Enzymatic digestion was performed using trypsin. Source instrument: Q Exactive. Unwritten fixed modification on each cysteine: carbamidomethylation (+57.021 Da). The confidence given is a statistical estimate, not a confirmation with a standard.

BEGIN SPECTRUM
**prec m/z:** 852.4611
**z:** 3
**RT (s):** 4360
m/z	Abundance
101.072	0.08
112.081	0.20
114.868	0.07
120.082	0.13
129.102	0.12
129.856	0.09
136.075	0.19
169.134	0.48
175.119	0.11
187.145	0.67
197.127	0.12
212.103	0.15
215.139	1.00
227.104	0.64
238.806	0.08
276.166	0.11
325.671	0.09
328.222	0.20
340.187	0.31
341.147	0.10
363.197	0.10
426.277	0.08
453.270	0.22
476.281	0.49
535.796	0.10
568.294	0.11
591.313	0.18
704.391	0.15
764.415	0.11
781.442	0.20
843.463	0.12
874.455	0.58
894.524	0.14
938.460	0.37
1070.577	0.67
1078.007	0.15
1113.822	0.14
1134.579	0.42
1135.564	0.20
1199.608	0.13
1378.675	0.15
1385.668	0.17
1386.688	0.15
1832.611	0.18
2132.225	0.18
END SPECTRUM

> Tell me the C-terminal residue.
Arginine, i.e. R.

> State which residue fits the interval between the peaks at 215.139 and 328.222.
That is a gap of 113.083, so it matches leucine or isoleucine (L/I) (residue mass 113.084).

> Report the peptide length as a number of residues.
23 residues long.

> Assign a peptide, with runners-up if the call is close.
#1 TLILNPEIIVADEPVSM(+15.99)IDLSTR (85%)
#2 TLILNPELIVADEPVSM(+15.99)IDLSTR (10%)
These differ only by I and L, which have the same mass.

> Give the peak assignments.
y1 (175.119) | a2 (187.145) | b2-H2O (197.127) | int. NP (212.103) | b2 (215.139) | int. PE (227.104) | y2 (276.166) | b3 (328.222) | int. PEI (340.187) | int. NPE (341.147) | y3 (363.197) | int. PEII (453.270) | y4 (476.281) | y5 (591.313) | y6 (704.391) | b7-NH3 (764.415) | b7 (781.442) | y8-CH4SO (874.455) | b8 (894.524) | y8 (938.460) | y10-CH4SO (1070.577) | y10 (1134.579)

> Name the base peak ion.
What appears at m/z 215.139 is b2, namely the first 2 residues (TL), charge 1+.

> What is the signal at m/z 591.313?
The ion at m/z 591.313 is y5, corresponding to the last 5 residues (DLSTR), charge 1+.

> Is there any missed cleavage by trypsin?
Count: 0.